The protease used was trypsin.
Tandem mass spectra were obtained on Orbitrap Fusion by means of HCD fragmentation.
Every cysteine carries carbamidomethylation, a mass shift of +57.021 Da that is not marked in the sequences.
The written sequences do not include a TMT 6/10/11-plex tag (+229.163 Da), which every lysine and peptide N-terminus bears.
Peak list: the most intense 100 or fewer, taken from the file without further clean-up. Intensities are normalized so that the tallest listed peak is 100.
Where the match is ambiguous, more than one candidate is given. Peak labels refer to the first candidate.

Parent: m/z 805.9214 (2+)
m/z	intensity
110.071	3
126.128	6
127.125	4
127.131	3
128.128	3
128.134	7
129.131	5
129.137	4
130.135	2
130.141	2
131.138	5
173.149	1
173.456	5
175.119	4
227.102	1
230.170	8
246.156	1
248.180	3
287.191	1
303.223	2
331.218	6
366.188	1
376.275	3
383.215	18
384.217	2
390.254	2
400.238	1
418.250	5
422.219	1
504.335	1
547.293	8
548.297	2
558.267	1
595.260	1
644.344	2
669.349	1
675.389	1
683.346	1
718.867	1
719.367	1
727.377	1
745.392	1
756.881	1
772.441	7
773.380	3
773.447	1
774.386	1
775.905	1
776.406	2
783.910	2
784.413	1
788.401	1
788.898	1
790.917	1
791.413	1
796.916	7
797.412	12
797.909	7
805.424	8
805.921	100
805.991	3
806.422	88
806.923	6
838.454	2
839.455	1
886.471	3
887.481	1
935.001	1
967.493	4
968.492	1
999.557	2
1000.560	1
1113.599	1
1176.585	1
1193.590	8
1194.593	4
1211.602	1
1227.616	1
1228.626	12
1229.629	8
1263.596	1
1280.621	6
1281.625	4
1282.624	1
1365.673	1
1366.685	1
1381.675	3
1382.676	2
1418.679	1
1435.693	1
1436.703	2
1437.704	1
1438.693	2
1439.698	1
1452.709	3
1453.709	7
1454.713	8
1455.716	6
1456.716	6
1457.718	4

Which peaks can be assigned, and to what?
y1 (175.119); y2 (246.156); y3 (383.215); y7 (838.454); y8 (967.493); y10 (1193.590); y11 (1280.621); b1 (331.218); b2 (418.250); b4 (644.344); b5 (773.380); b6 (886.471); b7 (999.557); b8 (1113.599); b9 (1228.626); b10 (1365.673); b10²⁺ (683.346); b11²⁺ (718.867); y3-NH3 (366.188); y5-NH3 (595.260); y11-NH3 (1263.596); b2-H2O (400.238); b9-NH3 (1211.602); a1 (303.223); a2 (390.254); a5 (745.392); precursor-H2O²⁺ (796.916); precursor-NH3²⁺ (797.412); precursor²⁺ (805.921); PE internal (227.102); imm. H (110.071); cleaved tag (230.170); tag reporter (126.128); tag reporter (127.125); tag reporter (127.131); tag reporter (128.128); tag reporter (128.134); tag reporter (129.131); tag reporter (129.137); tag reporter (130.135); tag reporter (130.141); tag reporter (131.138); y3 M+1 (384.217); b11²⁺ M+1 (719.367); b5 M+1 (774.386); precursor-NH3²⁺ M+1 (797.909); precursor²⁺ M+1 (806.422); precursor²⁺ M+2 (806.923); y7 M+1 (839.455); b6 M+1 (887.481); y8 M+1 (968.492); b7 M+1 (1000.560); y10 M+1 (1194.593); b9 M+1 (1229.629); y11 M+1 (1281.625); y11 M+2 (1282.624); b10 M+1 (1366.685)

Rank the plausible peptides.
TSPEELLNDHAR
Certainty: almost certain, 99%

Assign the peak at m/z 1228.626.
The identity of the m/z 1228.626 peak is b9: the first 9 residues (TSPEELLND), charge 1+.

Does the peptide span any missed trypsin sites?
Zero.